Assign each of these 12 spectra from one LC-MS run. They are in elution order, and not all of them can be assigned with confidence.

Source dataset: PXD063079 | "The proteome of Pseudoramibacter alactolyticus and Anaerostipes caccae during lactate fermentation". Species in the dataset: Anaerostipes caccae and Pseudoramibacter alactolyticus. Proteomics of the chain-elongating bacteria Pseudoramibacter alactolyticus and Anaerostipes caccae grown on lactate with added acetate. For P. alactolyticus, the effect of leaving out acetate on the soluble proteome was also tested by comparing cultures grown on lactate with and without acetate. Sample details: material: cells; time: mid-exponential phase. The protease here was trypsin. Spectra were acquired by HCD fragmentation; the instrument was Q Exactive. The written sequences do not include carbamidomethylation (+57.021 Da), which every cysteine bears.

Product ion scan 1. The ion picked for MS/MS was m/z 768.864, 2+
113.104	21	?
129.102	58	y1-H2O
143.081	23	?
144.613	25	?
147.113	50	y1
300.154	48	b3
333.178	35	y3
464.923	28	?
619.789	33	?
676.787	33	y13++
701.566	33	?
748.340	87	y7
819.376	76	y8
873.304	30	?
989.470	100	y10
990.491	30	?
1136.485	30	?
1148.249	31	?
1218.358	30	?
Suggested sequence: IADTM[+15.9949]GLAGKDDGEK
Probability: 90%
Theoretical neutral mass: 1535.7137 Da
Cleavages seen: 7 of 14
Protein: Alcohol dehydrogenase, iron-dependent (HMP0721_2053, E6MJ68)
Taxon: Pseudoramibacter alactolyticus

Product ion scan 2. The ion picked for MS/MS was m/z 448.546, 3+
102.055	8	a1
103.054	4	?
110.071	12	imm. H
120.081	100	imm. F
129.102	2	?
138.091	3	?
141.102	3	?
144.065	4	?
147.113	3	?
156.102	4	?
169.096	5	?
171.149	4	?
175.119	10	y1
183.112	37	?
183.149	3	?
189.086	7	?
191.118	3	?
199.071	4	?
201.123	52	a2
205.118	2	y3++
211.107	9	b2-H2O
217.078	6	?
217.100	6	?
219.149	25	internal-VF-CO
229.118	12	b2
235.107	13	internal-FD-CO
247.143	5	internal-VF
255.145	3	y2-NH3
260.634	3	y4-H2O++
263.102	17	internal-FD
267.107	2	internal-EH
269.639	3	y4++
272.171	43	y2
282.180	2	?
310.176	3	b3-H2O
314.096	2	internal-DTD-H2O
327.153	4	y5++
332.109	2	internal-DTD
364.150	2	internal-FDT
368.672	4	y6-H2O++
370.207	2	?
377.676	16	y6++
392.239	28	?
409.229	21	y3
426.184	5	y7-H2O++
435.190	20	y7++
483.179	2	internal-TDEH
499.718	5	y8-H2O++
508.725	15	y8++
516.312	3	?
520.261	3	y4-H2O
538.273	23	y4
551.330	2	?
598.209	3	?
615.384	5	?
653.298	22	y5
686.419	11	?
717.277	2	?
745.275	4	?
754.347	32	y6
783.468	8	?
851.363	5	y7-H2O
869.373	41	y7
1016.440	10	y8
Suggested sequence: EVVFDTDEHPR
Probability: 99%
Theoretical neutral mass: 1342.6153 Da
Cleavages seen: 9 of 10
Protein: Acetyl-CoA acetyltransferase (HMP0721_1667, E6MHW2)
Taxon: Pseudoramibacter alactolyticus

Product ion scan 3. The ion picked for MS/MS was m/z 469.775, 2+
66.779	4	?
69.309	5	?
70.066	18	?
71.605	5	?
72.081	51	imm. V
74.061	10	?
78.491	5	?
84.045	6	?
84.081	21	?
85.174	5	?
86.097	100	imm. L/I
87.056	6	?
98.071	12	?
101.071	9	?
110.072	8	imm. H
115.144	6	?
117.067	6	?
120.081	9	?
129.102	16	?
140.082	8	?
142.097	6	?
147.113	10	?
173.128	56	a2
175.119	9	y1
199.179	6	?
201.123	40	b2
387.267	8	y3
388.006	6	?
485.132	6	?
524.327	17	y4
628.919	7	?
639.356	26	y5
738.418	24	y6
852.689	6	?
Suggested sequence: SLVDHVIR
Probability: 85%
Theoretical neutral mass: 937.5345 Da
Cleavages seen: 5 of 7
Protein: Putative UDP-N-acetylglucosamine diphosphorylase/glucosamine-1-phosphate N-acetyltransferase (HMP0721_1162, E6MGM9)
Taxon: Pseudoramibacter alactolyticus

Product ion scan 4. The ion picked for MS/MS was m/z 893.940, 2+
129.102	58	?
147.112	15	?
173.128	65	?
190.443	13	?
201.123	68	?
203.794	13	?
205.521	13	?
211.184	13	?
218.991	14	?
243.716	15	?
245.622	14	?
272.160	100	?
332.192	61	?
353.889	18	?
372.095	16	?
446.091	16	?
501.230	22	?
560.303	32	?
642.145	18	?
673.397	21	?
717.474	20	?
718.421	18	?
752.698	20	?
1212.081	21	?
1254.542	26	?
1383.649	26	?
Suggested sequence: unidentified

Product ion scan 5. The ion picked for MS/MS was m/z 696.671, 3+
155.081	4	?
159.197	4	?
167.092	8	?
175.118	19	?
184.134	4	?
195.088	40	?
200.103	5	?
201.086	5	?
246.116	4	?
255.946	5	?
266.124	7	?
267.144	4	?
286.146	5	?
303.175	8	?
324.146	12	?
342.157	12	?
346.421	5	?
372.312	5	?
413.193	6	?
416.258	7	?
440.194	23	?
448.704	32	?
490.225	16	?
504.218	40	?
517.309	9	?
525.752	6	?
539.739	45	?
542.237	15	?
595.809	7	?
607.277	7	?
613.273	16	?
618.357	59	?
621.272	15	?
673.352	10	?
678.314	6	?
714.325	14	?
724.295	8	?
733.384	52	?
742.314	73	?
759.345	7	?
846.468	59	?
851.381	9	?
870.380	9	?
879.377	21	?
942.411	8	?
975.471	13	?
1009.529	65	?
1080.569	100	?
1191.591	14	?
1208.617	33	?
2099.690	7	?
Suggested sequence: none found

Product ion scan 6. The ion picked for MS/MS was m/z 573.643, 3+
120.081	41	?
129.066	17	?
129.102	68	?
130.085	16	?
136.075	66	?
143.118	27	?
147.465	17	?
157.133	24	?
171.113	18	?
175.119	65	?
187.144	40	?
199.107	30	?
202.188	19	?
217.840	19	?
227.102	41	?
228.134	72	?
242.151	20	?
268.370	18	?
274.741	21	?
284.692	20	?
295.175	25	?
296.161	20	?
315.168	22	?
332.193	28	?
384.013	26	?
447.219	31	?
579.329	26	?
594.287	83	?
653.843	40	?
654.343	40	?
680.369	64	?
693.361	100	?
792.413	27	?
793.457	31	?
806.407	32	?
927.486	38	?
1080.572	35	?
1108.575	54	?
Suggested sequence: not identified

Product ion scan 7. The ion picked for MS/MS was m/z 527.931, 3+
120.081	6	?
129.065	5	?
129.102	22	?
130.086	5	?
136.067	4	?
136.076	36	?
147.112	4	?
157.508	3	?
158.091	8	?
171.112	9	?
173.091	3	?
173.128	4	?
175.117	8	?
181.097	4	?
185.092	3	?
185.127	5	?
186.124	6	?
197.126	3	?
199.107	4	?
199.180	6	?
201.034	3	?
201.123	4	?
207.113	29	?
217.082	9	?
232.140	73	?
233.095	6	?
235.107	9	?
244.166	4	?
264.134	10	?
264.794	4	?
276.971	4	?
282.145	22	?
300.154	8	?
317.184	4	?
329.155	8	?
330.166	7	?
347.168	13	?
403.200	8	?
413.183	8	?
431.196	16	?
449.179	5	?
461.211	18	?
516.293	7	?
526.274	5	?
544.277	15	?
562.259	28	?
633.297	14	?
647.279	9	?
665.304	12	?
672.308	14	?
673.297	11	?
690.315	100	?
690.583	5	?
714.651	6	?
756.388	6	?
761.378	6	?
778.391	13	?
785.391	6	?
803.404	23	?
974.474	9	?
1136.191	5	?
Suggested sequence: unidentified

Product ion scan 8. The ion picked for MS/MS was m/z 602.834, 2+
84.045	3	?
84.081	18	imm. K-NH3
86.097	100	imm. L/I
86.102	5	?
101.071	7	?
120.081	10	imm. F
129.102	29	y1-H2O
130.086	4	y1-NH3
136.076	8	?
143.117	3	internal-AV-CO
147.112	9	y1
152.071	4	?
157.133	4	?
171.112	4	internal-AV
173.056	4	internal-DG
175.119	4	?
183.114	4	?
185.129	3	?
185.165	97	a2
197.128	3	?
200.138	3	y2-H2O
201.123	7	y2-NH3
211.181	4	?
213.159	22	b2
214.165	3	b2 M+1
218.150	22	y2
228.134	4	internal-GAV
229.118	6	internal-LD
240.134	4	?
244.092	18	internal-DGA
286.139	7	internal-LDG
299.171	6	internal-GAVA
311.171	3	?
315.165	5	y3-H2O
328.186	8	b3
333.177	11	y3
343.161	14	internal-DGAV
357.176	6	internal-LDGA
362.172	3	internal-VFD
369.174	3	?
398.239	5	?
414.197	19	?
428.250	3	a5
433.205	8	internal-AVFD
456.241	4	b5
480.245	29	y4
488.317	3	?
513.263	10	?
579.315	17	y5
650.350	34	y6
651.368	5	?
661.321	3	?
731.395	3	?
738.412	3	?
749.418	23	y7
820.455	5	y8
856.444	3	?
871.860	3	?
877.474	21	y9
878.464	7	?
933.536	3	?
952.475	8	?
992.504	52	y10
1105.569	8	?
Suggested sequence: VLDGAVAVFDAK
Probability: 99%
Theoretical neutral mass: 1203.6499 Da
Cleavages seen: 10 of 11
Protein: Elongation factor G (fusA, E6MHN5)
Taxon: Pseudoramibacter alactolyticus

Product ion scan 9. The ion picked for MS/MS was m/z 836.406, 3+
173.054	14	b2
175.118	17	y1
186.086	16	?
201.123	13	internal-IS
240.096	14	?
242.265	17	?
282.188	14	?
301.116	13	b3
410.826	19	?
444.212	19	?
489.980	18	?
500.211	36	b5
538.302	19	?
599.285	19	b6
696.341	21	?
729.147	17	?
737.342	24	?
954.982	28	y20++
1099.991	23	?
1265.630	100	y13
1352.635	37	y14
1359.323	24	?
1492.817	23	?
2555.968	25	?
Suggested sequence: DGQQAVISAGDLSPAETAAHGLDAGR
Probability: 90%
Theoretical neutral mass: 2506.2048 Da
Cleavages seen: 7 of 25
Protein: Uncharacterized protein (HMP0721_0201, E6MDW8)
Taxon: Pseudoramibacter alactolyticus

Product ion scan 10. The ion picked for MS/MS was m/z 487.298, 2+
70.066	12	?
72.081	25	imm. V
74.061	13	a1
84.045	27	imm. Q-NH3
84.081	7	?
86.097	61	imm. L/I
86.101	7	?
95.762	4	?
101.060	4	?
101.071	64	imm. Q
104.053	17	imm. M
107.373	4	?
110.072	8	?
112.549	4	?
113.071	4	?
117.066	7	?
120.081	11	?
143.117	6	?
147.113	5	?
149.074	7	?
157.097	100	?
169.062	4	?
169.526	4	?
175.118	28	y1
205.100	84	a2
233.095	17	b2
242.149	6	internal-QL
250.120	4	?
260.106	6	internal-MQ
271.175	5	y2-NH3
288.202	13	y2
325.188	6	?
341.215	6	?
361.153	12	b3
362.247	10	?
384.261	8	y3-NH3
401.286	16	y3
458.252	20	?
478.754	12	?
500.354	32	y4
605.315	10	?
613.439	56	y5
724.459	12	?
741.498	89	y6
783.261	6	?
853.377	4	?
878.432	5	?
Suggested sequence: TMQLVLLR
Probability: 99%
Theoretical neutral mass: 972.5790 Da
Cleavages seen: 6 of 7
Protein: 2,3-bisphosphoglycerate-dependent phosphoglycerate mutase (gpmA, E6MHG1)
Taxon: Pseudoramibacter alactolyticus

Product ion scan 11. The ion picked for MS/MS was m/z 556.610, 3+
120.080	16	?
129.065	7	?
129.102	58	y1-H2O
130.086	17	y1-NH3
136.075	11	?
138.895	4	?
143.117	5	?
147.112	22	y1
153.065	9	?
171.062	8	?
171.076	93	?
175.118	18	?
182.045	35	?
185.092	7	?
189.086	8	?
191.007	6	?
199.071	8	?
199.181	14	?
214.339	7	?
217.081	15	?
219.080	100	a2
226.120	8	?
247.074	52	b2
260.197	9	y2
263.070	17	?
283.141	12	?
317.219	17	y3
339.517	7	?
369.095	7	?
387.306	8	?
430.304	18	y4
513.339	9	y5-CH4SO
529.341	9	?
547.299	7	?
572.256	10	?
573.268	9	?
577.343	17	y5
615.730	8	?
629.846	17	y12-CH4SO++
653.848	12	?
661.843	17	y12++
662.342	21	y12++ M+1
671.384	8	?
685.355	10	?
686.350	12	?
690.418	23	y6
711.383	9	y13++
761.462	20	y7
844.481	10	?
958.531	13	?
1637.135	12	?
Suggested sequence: DMVGDKNM[+15.9949]ALM[+15.9949]LGIK
Probability: 95%
Theoretical neutral mass: 1666.8092 Da
Cleavages seen: 9 of 14
Protein: Putative glycolate oxidase, subunit GlcD (HMP0721_1530, E6MHP5)
Taxon: Pseudoramibacter alactolyticus

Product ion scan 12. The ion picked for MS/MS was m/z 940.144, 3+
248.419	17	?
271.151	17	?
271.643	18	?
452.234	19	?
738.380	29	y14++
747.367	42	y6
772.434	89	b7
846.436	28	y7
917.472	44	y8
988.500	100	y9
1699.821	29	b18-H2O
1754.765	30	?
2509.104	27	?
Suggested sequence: LPPFFAVPTTAGSGSEASIAAVVTNEER
Probability: 60%